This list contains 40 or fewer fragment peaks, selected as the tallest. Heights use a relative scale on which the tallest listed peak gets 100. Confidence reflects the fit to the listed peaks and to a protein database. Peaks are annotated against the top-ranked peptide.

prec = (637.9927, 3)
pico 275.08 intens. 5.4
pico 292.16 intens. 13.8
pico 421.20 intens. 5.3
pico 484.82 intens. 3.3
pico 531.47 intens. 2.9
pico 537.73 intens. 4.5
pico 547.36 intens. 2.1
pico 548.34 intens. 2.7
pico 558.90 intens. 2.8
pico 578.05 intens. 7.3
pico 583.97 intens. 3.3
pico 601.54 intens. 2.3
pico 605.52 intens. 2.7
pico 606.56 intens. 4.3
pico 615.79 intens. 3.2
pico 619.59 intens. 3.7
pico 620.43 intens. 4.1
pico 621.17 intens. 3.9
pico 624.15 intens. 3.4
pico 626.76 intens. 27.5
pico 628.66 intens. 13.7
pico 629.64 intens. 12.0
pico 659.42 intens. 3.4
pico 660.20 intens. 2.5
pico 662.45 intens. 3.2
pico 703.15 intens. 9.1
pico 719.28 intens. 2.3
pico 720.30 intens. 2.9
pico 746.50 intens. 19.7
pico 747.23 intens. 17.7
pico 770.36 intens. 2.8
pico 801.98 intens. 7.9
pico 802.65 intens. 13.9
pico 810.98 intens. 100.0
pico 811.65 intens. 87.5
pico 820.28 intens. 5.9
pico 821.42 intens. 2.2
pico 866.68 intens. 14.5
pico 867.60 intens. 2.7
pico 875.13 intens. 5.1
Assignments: 720.30 = y(6), 624.15 = y(11)^2, 659.42 = y(12)^2, 746.50 = y(14)^2, 810.98 = y(15)^2, 292.16 = b(2), 421.20 = b(3), 703.15 = y(13)^2 or b(13)-H2O^2
Best candidate: YQESSASVNLITENTKK
ID confidence: 99%
Formula: C81H134N22O31
Mass error: -1.2 ppm
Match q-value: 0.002

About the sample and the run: Organisms in this study: Bathymodiolus thermophilus and Bathymodiolus azoricus. Proteolysis: trypsin. MS2 resolution: low (0.5 m/z tolerance).